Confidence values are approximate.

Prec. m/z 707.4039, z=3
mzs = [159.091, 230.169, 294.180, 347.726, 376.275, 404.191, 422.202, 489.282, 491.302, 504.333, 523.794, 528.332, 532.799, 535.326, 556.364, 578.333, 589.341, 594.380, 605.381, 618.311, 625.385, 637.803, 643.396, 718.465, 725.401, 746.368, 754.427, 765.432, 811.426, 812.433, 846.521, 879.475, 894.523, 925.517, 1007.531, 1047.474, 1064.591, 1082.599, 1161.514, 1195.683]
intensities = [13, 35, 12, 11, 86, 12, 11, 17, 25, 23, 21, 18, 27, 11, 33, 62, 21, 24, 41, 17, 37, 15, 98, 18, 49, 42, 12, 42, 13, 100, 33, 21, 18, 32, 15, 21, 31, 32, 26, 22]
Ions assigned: 230.169: cleaved tag, 376.275: y1, 491.302: y2, 556.364: b3, 578.333: y3, 625.385: b4-H2O, 643.396: b4, 725.401: y4, 812.433: y5, 894.523: b7, 925.517: y6, 1064.591: b9-H2O, 1082.599: b9, 1195.683: b10
Interpretation: [TMT6plex]-VLNSPPGTSLISFSDK[TMT6plex]
Estimated confidence: 99%
Modified residues: a TMT 6/10/11-plex tag on the N-terminus and a TMT 6/10/11-plex tag on K16
Monoisotopic mass: 2119.1931 Da
Precursor error: -1.5 ppm
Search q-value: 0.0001
Protein's organism: Felis catus
Likely also present: [TMT6plex]-IC[Carbamidomethyl]DQWDNLGALTQK[TMT6plex] [z=3] - 504.333: y2, 605.381: y3, 618.311: b3, 718.465: y4, 746.368: b4, 846.521: y6, 1047.474: b6, 1161.514: b7

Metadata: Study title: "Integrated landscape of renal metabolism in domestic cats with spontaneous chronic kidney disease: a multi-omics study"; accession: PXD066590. The biological source of the sample is Felis catus. Recorded for this sample: material: kidney cortex. The digestion used trypsin. Spectra from Orbitrap Fusion Lumos.